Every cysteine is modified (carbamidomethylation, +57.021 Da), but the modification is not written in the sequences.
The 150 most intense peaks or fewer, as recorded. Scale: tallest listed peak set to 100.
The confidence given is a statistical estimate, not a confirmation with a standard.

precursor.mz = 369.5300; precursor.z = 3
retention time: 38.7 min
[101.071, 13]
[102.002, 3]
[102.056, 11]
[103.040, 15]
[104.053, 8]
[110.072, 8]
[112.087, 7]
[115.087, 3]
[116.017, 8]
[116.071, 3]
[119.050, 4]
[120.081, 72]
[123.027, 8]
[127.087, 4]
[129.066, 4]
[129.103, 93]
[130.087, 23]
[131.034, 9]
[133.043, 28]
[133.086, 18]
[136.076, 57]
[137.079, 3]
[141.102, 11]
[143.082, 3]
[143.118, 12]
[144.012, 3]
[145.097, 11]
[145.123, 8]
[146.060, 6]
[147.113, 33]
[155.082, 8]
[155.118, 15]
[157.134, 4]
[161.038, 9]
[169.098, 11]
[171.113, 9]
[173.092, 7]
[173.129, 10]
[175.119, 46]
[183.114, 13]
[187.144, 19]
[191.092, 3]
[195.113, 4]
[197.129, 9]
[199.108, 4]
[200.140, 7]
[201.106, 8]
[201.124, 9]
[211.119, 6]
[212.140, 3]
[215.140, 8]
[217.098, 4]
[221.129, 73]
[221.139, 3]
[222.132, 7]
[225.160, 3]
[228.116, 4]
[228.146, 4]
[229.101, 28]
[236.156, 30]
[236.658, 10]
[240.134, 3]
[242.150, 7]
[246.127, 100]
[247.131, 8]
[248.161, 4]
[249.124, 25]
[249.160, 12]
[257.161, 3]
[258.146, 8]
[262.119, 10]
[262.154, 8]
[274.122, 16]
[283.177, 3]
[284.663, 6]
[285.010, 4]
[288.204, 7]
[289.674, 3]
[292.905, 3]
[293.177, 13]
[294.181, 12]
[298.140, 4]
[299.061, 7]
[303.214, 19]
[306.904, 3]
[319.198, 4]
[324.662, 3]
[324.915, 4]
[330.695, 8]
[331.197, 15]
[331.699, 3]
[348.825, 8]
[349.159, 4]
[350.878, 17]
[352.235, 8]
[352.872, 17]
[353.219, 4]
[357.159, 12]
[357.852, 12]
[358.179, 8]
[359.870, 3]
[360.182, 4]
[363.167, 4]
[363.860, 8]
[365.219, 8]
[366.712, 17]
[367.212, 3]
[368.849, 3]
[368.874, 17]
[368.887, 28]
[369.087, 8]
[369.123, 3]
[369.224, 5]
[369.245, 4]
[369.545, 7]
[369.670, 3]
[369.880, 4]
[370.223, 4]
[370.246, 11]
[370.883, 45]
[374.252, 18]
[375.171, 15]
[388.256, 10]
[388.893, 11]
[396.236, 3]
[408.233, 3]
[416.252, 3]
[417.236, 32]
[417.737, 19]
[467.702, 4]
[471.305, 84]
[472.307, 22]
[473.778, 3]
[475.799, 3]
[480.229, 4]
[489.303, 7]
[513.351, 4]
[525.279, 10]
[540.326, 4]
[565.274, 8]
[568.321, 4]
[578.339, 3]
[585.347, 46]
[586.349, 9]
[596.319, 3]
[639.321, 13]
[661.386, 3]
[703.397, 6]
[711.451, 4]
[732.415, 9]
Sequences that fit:
#1 CLTFNPAKR	high, 99%
Error: -1.9 ppm; Explained intensity: 36%; Bond coverage: 8 of 8; Observed mass: 1105.568 Da
Fragment ions: 112.087 immonium R-17, 120.081 immonium F, 133.043 a1, 175.119 y1, 236.156 y4^2+, 236.658 y4^2+ 13C, 246.127 a2, 247.131 a2 13C, 274.122 b2, 284.663 y5-17^2+, 293.177 y5^2+, 303.214 y2, 357.159 b3-18, 363.167 internal TFN, 363.860 prec-17^3+, 366.712 y6^2+, 367.212 y6^2+ 13C, 374.252 y3, 375.171 b3, 408.233 y7-18^2+, 417.236 y7^2+, 417.737 y7^2+ 13C, 471.305 y4, 472.307 y4 13C, 473.778 y8^2+, 568.321 y5-17, 585.347 y5, 586.349 y5 13C, 732.415 y6

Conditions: The sample is from Homo sapiens. Recorded for this sample: strain: K562; material: cytoplasmic fraction; extract: total protein; method: nanoLC-MS/MS Q Exactive Plus, data-dependent. Protease used: trypsin. Fragmentation was done with HCD.